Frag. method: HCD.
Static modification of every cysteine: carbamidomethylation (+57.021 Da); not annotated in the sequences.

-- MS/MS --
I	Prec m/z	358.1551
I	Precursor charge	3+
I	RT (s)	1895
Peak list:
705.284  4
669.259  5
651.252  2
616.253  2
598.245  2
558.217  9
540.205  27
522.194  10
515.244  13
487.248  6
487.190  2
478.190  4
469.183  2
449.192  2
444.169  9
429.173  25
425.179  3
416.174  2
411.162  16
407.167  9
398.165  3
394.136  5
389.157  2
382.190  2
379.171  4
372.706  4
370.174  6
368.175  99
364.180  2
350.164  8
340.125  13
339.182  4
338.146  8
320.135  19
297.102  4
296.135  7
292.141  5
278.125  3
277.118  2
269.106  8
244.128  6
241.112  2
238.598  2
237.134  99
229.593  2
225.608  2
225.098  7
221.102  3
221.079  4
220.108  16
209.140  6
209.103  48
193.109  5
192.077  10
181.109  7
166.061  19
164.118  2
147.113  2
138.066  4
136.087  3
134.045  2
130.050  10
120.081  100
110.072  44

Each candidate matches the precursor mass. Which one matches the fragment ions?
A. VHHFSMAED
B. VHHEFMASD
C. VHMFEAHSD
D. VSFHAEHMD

VHMFEAHSD, labeled C. Matches (b and y ions) = 4 for A, 4 for B, 9 for C and 2 for D.

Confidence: almost certain, 99%
Peaks accounted for: y1 = 134.045; y2 = 221.079; y4 = 429.173; y5 = 558.217; y6 = 705.284; y8^2 = 487.190; b2 = 237.134; b3 = 368.175; b4 = 515.244; y3-H2O = 340.125; y4-H2O = 411.162; y5-H2O = 540.205; y8-H2O^2 = 478.190; b3-H2O = 350.164; a2 = 209.140; a4 = 487.248; internal AH-CO = 181.109; internal AH = 209.103; internal HS = 225.098; internal HM-CO = 241.112; internal HM = 269.106; internal FE = 277.118; internal AHS-H2O = 278.125; internal AHS = 296.135; internal EAH-H2O = 320.135; internal EAH = 338.146; internal HMF = 416.174; internal EAHS = 425.179; imm H = 110.072; imm F = 120.081